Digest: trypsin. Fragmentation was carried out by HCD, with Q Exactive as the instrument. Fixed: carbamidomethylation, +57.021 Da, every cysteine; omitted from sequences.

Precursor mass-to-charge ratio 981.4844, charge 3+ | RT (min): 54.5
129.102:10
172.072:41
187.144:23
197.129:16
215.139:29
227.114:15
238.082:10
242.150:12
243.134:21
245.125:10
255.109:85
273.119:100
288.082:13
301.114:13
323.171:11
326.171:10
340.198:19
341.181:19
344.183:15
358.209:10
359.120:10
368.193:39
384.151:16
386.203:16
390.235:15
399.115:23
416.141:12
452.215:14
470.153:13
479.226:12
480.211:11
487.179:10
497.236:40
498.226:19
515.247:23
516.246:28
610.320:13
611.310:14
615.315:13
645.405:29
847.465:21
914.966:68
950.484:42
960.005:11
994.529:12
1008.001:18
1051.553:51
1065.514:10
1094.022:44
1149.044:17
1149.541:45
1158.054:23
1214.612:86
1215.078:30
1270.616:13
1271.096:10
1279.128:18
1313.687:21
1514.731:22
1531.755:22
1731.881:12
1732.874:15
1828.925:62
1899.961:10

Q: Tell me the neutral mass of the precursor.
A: 2941.431 Da; that is (m/z − 1.00728) times 3.

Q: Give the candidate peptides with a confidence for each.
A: GNTIEIQGDDAPSLW(+31.99)VYGFSDRVGSVK (highly likely, 90%)

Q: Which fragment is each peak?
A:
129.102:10 [y1-H2O+]
172.072:41 [b2+]
187.144:23 [internal TI-CO]
197.129:16 [internal TI-H2O]
215.139:29 [internal TI]
227.114:15 [none]
238.082:10 [none]
242.150:12 [internal IQ]
243.134:21 [internal IE]
245.125:10 [a3+]
255.109:85 [b3-H2O+]
273.119:100 [b3+]
288.082:13 [internal GDD]
301.114:13 [internal QGD]
323.171:11 [none]
326.171:10 [internal TIE-H2O]
340.198:19 [none]
341.181:19 [none]
344.183:15 [internal TIE]
358.209:10 [a4+]
359.120:10 [internal GDDA]
368.193:39 [b4-H2O+]
384.151:16 [none]
386.203:16 [b4+]
390.235:15 [y4+]
399.115:23 [none]
416.141:12 [internal QGDD]
452.215:14 [none]
470.153:13 [none]
479.226:12 [none]
480.211:11 [none]
487.179:10 [none]
497.236:40 [b5-H2O+]
498.226:19 [none]
515.247:23 [b5+]
516.246:28 [internal PSLW(+31.99)]
610.320:13 [b6-H2O+]
611.310:14 [b6-NH3+]
615.315:13 [internal PSLW(+31.99)V]
645.405:29 [y6+]
847.465:21 [y8+]
914.966:68 [y16++]
950.484:42 [y17++]
960.005:11 [none]
994.529:12 [y9+]
1008.001:18 [y18++]
1051.553:51 [y10+]
1065.514:10 [y19++]
1094.022:44 [y20++]
1149.044:17 [y21-H2O++]
1149.541:45 [y21-NH3++]
1158.054:23 [y21++]
1214.612:86 [y11+]
1215.078:30 [none]
1270.616:13 [none]
1271.096:10 [none]
1279.128:18 [none]
1313.687:21 [y12+]
1514.731:22 [y13-NH3+]
1531.755:22 [y13+]
1731.881:12 [y15+]
1732.874:15 [y15+ iso1]
1828.925:62 [y16+]
1899.961:10 [y17+]